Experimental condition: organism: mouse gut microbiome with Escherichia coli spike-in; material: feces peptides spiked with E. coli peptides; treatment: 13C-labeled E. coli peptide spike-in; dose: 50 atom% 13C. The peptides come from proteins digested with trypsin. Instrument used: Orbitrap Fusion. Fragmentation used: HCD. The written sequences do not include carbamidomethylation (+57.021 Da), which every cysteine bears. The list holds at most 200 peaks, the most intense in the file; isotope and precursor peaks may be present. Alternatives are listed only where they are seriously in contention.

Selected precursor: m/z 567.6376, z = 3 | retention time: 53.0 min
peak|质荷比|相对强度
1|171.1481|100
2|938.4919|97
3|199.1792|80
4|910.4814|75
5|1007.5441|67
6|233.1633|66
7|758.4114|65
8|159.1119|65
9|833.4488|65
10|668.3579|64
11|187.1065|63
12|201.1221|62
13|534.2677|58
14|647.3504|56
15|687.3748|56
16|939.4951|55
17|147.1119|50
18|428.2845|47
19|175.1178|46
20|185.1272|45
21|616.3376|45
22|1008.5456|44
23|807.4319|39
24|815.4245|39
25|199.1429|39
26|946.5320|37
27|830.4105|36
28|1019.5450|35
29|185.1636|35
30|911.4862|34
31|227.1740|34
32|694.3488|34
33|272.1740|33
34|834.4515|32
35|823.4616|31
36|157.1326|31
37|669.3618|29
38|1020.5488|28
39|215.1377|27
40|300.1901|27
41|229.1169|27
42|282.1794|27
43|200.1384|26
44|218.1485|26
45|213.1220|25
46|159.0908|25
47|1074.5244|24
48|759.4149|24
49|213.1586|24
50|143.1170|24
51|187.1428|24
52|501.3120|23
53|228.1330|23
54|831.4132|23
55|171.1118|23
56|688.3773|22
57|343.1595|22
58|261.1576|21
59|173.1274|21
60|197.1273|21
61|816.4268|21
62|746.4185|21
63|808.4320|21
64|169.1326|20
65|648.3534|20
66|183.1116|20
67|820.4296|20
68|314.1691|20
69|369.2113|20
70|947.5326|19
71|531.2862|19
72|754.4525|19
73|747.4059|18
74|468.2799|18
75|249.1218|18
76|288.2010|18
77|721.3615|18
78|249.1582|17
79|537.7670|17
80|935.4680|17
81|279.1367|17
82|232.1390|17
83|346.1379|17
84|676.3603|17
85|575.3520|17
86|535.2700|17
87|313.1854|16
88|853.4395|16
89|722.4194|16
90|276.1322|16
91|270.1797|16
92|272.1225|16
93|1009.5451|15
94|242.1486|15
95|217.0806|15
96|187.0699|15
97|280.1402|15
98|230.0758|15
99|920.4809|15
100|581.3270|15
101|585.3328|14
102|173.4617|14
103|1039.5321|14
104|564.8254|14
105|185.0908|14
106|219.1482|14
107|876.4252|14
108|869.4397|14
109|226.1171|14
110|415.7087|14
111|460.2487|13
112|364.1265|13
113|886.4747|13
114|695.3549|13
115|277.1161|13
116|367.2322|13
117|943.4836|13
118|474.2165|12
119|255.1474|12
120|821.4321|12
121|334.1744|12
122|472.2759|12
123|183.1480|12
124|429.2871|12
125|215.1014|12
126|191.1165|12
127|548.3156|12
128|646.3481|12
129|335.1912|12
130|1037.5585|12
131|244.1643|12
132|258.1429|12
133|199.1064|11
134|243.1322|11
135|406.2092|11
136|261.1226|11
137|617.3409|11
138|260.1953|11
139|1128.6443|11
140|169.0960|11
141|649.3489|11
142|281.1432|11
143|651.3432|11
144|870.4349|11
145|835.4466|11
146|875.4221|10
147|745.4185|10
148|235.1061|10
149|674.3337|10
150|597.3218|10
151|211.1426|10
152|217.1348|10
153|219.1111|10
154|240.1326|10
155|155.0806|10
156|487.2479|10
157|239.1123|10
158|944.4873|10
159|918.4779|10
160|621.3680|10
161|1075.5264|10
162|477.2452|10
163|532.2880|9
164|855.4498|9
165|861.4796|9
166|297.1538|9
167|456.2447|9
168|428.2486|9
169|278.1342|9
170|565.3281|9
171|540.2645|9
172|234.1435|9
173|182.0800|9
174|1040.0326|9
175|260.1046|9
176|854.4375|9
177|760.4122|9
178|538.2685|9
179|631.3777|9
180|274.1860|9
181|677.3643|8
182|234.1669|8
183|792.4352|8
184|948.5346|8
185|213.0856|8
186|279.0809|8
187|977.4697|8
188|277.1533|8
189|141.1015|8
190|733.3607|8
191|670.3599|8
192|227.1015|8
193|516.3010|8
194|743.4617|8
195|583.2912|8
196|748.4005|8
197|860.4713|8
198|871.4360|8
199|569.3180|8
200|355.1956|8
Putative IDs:
1) KPIEEAFQAADNVLR, probability 0.90
Formula: C75H121N21O24
Theoretical neutral mass: 1699.8893 Da
Intensity explained: 13%
Bonds covered: 10 of 14
Order taken from the database: K1-E4, N12-V13
Explained peaks: 175.1178 (y1), 288.2010 (y2), 468.2799 (b4), 501.3120 (y4), 597.3218 (b5), 616.3376 (y5), 617.3409 (y5 isotope), 668.3579 (b6), 669.3618 (b6 isotope), 670.3599 (b6 2nd isotope), 687.3748 (y6), 688.3773 (y6 isotope), 758.4114 (y7), 759.4149 (y7 isotope), 760.4122 (y7 2nd isotope), 815.4245 (b7), 816.4268 (b7 isotope), 869.4397 (y8-NH3), 886.4747 (y8), 943.4836 (b8), 944.4873 (b8 isotope)